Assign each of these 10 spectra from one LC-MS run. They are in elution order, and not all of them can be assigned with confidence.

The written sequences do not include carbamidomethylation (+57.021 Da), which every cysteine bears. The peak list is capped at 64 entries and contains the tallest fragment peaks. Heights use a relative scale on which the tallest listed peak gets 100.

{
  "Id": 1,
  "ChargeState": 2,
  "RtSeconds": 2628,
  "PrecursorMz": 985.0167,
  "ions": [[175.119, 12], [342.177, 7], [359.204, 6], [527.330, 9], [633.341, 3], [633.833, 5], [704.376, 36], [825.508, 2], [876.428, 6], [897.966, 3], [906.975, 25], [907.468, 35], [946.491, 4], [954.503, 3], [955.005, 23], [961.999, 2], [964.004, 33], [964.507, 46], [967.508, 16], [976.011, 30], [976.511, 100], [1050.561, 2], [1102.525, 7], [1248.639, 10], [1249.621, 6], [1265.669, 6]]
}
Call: unassigned

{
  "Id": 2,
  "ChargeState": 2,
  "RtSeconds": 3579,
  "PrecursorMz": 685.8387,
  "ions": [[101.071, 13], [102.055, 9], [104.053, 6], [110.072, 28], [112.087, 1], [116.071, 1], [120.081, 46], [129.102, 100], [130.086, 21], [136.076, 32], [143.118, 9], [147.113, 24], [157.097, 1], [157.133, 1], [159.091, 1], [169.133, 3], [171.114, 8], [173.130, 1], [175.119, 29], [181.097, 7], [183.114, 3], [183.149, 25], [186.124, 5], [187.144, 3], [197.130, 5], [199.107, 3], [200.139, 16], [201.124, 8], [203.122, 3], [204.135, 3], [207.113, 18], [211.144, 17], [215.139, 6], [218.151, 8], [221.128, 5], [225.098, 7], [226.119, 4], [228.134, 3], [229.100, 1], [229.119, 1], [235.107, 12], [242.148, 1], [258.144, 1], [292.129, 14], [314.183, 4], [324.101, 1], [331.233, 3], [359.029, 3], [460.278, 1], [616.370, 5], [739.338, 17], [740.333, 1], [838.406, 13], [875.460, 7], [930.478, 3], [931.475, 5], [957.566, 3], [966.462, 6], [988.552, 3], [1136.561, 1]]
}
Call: SFGLQVSAAGYDR
Estimated probability: 80%
Competing matches: anything else (20%)
What each peak is:
- 101.071: immonium Q
- 112.087: immonium R-NH3
- 120.081: immonium F
- 136.076: immonium Y
- 175.119: y1
- 207.113: a2
- 235.107: b2
- 258.144: internal VSA
- 292.129: b3
- 739.338: y7
- 838.406: y8
- 966.462: y9
- 1136.561: y11
Probably mixed in: AKNVDILGVELAK/2 at m/z 685.40, with y1 147.113, b2 200.139, y2 218.151, b3 314.183, y3 331.233, y4 460.278, y6 616.370, y9 957.566

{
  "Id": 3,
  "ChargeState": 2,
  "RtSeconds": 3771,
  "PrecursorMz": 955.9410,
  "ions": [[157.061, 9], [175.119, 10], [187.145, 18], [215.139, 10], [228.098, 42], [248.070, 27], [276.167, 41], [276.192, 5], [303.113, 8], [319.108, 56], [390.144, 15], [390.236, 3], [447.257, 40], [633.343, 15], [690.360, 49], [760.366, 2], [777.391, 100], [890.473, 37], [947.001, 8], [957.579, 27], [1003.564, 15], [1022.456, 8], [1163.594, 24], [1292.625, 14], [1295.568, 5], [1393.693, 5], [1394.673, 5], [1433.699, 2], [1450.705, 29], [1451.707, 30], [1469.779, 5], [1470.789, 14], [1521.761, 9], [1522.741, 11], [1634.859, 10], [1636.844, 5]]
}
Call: LSSREIEETRNCNM[+15.9949]R
Estimated probability: 35%
Competing matches: anything else (65%)
What each peak is:
- 175.119: y1

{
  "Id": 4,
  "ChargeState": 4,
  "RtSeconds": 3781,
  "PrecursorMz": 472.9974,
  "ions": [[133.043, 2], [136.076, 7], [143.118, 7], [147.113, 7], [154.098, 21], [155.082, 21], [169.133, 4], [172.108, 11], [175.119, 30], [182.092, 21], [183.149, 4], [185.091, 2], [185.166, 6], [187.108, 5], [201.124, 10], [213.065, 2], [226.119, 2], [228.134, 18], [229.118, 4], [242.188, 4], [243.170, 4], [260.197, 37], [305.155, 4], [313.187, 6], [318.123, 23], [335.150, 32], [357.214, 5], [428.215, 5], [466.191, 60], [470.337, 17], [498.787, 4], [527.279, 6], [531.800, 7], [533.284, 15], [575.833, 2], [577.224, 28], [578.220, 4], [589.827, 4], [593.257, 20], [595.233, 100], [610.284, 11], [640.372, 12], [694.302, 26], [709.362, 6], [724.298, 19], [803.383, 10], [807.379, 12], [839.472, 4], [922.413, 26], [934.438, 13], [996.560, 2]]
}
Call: QAPSKDVLKDLVEMCR
Estimated probability: 99%
Mods: only the fixed ones
Elemental formula: C79H137N23O26S2
Calculated monoisotopic mass: 1887.9547 Da
What each peak is:
- 133.043: immonium C(cam)
- 172.108: a2
- 175.119: y1
- 182.092: b2-H2O
- 185.091: internal PS
- 201.124: internal DL-CO
- 229.118: internal DL
- 242.188: internal LK
- 305.155: b6-H2O(2+)
- 313.187: internal PSK
- 318.123: y2-NH3
- 335.150: y2
- 357.214: internal LKD
- 428.215: internal PSKD
- 466.191: y3
- 533.284: b10-NH3(2+)
- 577.224: y4-H2O
- 589.827: b11-NH3(2+)
- 595.233: y4
- 610.284: b6-NH3
- 640.372: internal PSKDVL
- 694.302: y5
- 807.379: y6
- 922.413: y7

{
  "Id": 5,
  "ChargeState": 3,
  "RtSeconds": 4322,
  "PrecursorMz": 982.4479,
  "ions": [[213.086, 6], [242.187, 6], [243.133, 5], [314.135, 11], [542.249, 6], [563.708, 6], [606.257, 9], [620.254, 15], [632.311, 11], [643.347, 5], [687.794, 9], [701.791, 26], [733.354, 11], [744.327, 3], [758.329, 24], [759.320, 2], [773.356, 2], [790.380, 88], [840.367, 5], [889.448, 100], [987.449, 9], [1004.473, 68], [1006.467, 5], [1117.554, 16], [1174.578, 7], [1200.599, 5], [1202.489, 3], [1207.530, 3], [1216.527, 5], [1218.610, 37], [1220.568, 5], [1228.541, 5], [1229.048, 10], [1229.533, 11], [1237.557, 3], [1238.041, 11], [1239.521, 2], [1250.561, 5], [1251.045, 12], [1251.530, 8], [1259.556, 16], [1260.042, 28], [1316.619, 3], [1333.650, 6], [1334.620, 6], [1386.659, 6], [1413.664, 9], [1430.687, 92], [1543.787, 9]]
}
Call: unknown

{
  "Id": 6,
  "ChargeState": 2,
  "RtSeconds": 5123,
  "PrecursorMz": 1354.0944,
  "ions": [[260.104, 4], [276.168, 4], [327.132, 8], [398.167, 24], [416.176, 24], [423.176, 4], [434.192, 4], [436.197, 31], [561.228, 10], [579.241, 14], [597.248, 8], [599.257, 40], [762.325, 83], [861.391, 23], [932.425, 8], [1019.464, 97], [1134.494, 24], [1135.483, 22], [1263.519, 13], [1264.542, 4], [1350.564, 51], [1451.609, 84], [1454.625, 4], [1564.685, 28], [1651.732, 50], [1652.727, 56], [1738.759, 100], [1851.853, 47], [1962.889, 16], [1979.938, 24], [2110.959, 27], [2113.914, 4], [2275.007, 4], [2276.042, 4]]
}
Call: unassigned

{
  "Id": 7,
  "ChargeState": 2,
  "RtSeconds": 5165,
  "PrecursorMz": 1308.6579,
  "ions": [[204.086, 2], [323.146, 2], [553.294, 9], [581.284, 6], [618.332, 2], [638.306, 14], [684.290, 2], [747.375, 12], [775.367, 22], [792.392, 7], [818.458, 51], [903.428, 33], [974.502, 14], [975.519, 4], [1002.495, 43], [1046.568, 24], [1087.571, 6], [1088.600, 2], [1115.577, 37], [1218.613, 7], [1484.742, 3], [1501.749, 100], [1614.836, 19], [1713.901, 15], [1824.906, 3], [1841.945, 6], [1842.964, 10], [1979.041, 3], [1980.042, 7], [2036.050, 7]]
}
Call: LGLCHGHQVIPWGDLDSLAMLQR
Estimated probability: 90%
Mods: only the fixed ones
Elemental formula: C115H182N34O32S2
Calculated monoisotopic mass: 2615.3101 Da
Organism: Arabidopsis thaliana
What each peak is:
- 323.146: internal GHQ
- 553.294: a5
- 581.284: b5
- 618.332: y5
- 638.306: b6
- 747.375: a7
- 775.367: b7
- 818.458: y7
- 903.428: b8
- 974.502: a9
- 1002.495: b9
- 1046.568: y9
- 1115.577: b10
- 1218.613: y11
- 1484.742: y13-NH3
- 1501.749: y13
- 1614.836: y14
- 1713.901: y15
- 1841.945: y16
- 1842.964: y16 iso1
- 1979.041: y17
- 1980.042: y17 iso1
- 2036.050: y18

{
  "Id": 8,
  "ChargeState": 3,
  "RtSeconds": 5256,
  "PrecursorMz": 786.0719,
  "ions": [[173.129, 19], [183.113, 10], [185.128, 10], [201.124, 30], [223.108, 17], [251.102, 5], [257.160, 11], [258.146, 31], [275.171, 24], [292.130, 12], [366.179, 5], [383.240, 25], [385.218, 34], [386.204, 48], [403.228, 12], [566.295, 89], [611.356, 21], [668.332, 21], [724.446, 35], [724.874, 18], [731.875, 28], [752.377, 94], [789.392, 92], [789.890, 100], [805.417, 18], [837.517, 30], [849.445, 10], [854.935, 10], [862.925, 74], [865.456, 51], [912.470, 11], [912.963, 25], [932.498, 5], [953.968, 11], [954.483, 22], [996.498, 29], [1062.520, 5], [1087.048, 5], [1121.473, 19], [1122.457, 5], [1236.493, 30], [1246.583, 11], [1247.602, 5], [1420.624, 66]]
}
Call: AIDFSRLEEEDDVLLLDHVK
Estimated probability: 90%
Mods: none
Elemental formula: C104H166N26O36
Calculated monoisotopic mass: 2355.1958 Da
What each peak is:
- 185.128: b2
- 383.240: y3
- 611.356: y5
- 724.446: y6
- 837.517: y7
- 932.498: b8
- 1420.624: b12

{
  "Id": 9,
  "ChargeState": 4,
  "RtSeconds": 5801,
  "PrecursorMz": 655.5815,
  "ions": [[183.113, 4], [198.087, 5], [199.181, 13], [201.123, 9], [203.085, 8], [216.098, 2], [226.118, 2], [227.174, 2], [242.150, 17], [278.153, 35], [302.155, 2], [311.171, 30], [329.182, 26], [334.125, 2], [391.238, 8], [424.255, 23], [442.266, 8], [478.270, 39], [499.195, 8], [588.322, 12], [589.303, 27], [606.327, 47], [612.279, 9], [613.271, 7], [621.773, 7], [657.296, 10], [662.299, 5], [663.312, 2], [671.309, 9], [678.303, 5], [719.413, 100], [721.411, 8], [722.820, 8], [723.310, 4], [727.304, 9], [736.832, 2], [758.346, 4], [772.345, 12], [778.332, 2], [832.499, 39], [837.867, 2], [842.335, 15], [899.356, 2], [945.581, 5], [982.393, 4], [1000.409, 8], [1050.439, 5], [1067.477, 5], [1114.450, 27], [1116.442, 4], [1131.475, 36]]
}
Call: VM[+15.9949]DHLDDGTNKVMAMLIIQSIMK
Estimated probability: 99%
Mods: oxidation on M2
Elemental formula: C111H191N29O35S4
Calculated monoisotopic mass: 2618.2940 Da
What each peak is:
- 183.113: b2-CH4SO
- 198.087: internal TN-H2O
- 199.181: internal LI-CO
- 201.123: internal SI
- 203.085: internal MA
- 216.098: internal TN
- 227.174: internal LI
- 242.150: internal IQ
- 278.153: y2
- 302.155: internal VMA
- 311.171: internal IQS-H2O
- 329.182: internal IQS
- 334.125: internal MAM
- 391.238: y3
- 442.266: internal IIQS
- 478.270: y4
- 499.195: b4
- 588.322: y5-H2O
- 589.303: y5-NH3
- 606.327: y5
- 612.279: b5
- 621.773: b11(2+)
- 662.299: b12-H2O(2+)
- 663.312: b6-CH4SO
- 671.309: b12(2+)
- 719.413: y6
- 727.304: b6
- 736.832: b13(2+)
- 772.345: b14(2+)
- 778.332: b7-CH4SO
- 832.499: y7
- 837.867: b15(2+)
- 842.335: b7
- 899.356: b8
- 945.581: y8
- 982.393: b9-H2O
- 1000.409: b9
- 1114.450: b10

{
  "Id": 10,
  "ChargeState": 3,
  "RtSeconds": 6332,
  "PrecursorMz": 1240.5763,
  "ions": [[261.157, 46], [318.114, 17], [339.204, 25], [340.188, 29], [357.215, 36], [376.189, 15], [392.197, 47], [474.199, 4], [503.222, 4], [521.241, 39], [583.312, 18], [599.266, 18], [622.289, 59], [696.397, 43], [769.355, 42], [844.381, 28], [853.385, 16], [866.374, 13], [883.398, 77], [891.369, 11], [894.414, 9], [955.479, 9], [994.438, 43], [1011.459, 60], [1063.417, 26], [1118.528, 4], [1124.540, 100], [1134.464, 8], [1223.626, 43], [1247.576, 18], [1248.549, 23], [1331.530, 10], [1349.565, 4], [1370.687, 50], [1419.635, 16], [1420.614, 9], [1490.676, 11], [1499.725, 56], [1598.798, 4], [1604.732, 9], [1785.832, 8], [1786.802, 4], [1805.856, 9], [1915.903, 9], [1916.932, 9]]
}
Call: DKLPEIGSDYEGDANTVMDAVEFVLQNFTEMNK
Estimated probability: 99%
Mods: none
Elemental formula: C161H247N39O58S2
Calculated monoisotopic mass: 3718.7019 Da
What each peak is:
- 261.157: y2
- 318.114: internal MDA
- 339.204: b3-H2O
- 340.188: b3-NH3
- 357.215: b3
- 376.189: internal VEF
- 392.197: y3
- 521.241: y4
- 583.312: b5
- 599.266: internal PEIGSD
- 622.289: y5
- 696.397: b6
- 769.355: y6
- 844.381: b16-H2O(2+)
- 853.385: b16(2+)
- 866.374: y7-NH3
- 883.398: y7
- 894.414: b17-NH3(2+)
- 955.479: b9
- 994.438: y8-NH3
- 1011.459: y8
- 1124.540: y9
- 1223.626: y10
- 1247.576: b11
- 1370.687: y11
- 1419.635: b13
- 1490.676: b14
- 1499.725: y12
- 1598.798: y13
- 1915.903: y16

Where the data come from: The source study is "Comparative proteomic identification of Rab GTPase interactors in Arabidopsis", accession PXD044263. Organism: Arabidopsis thaliana. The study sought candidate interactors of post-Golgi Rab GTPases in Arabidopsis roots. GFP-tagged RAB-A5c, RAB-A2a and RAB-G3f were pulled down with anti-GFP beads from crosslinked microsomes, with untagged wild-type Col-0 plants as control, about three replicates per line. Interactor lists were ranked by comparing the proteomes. Conditions of this sample: strain: Col-0; material: roots; treatment: naphthyl acetic acid; dose: 5 µM; time: 3 days after treatment (17 days growth); medium: 0.3x Murashige and Skoog, 1% sucrose, liquid; extract: anti-GFP co-immunoprecipitation of crosslinked microsomes. The protease here was trypsin. Acquired on Q Exactive.